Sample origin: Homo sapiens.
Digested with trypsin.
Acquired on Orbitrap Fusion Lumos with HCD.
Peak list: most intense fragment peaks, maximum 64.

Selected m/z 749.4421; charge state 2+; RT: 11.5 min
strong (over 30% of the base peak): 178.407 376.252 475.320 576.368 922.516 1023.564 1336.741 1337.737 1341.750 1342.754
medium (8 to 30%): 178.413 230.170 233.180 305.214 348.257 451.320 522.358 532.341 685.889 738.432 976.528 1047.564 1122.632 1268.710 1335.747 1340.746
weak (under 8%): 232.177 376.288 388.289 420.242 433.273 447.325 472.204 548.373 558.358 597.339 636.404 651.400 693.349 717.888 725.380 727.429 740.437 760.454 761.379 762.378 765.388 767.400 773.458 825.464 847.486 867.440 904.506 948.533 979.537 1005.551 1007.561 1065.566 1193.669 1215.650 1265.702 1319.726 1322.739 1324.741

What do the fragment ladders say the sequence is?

The neutral mass is 1496.870 Da for the 2+ precursor at m/z 749.4421.

With water plus a proton (19.018) as the starting point, the y ladder from the C-terminus reads:
y1 451.320: +432.302 = K(+304.21)
y2 522.358: +71.038 = A
y3 651.400: +129.042 = E
y4 738.432: +87.032 = S
y5 825.464: +87.032 = S
y6 922.516: +97.052 = P
y7 1023.564: +101.048 = T
y8 1122.632: +99.068 = V
From the end of the y ladder to the whole peptide (MH+): 375.24 = A with the terminal +304.21

b series, N-terminal residue first, counted from a proton (1.007):
b1 376.252: +375.245 = A with the terminal +304.21
b2 475.320: +99.068 = V
b3 576.368: +101.048 = T
b5 760.454: +184.086 = a gap (could be P + S, in either order)
b6 847.486: +87.032 = S
b7 976.528: +129.042 = E
b8 1047.564: +71.036 = A
Delta (MH+ - H2O - last b): 432.30 = K(+304.21)

Sequence matched: [TMTpro]-AVTPSSEAK[TMTpro] (theoretical mass 1496.870 Da).

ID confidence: confident, 99%
What each peak is: 305.21: intact tag | 348.26: a1 | 376.25: b1 | 447.33: a2 | 451.32: y1 | 472.20: internal PSSEA | 475.32: b2 | 522.36: y2 | 548.37: a3 | 558.36: b3-H2O | 576.37: b3 | 651.40: y3 | 738.43: y4 | 740.44: parent-H2O^2 | 760.45: b5 | 825.46: y5 | 847.49: b6 | 904.51: y6-H2O | 922.52: y6 | 948.53: a7 | 976.53: b7 | 1005.55: y7-H2O | 1023.56: y7 | 1047.56: b8 | 1122.63: y8